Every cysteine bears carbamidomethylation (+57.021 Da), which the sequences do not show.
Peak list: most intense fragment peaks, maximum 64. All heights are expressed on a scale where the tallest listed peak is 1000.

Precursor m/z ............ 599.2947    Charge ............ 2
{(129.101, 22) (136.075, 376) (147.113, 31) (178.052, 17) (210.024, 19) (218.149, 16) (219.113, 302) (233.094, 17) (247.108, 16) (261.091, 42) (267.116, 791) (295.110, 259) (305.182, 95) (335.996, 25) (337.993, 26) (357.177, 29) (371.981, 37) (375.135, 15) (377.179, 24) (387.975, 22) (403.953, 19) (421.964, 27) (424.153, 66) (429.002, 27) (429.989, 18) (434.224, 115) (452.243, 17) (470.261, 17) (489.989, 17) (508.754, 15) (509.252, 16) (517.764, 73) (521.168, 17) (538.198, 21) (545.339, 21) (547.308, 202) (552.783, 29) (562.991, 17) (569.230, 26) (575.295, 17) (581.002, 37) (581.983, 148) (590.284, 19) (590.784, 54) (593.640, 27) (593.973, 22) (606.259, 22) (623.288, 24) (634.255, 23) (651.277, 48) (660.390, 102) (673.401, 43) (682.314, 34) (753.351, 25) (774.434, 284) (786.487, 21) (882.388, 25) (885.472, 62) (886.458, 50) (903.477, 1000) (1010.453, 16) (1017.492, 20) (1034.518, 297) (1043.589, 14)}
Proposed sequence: YMENLIESAK, very strong, 99%
PTMs: none
Elemental formula: C52H84N12O18S
Monoisotopic mass: 1196.5747 Da
Cleavages seen: 9 of 9
From protein: Nuclear speckle splicing regulatory protein 1 homolog (SPAC29A4.06c, O14009)
Organism: Schizosaccharomyces pombe
Neutral mass: 1196.575 Da
Residues the ladder does not order: none
Identified fragments:
* 129.101 = y1-H2O
* 136.075 = Imm-Y
* 147.113 = y1
* 218.149 = y2
* 233.094 = ME-CO internal
* 261.091 = ME internal
* 267.116 = a2
* 295.110 = b2
* 305.182 = y3
* 357.177 = ENL internal
* 375.135 = MEN internal
* 424.153 = b3
* 434.224 = y4
* 452.243 = y8^2+
* 470.261 = ENLI internal
* 508.754 = y9-H2O^2+
* 509.252 = y9-NH3^2+
* 517.764 = y9^2+
* 521.168 = b4-NH3
* 538.198 = b4
* 547.308 = y5
* 590.284 = precursor-H2O^2+
* 590.784 = precursor-NH3^2+
* 623.288 = a5
* 634.255 = b5-NH3
* 651.277 = b5
* 660.390 = y6
* 774.434 = y7
* 885.472 = y8-H2O
* 886.458 = y8-NH3
* 903.477 = y8
* 1017.492 = y9-NH3
* 1034.518 = y9

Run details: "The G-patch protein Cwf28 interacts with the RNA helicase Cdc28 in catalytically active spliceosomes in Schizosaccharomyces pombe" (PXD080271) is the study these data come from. The sample under study is from Schizosaccharomyces pombe. Experimental condition: strain: h- cwf28-TAP::KanMX4; genotype: Cwf28 C-terminally TAP-tagged; material: tandem affinity purification eluate from cells; treatment: bait: Cwf28-TAP; medium: YE + 5S, 32 °C; extract: tandem affinity purification, tryptic digest. The peptides come from proteins digested with trypsin. MS2 spectra: HCD, acquired on LTQ Orbitrap Elite.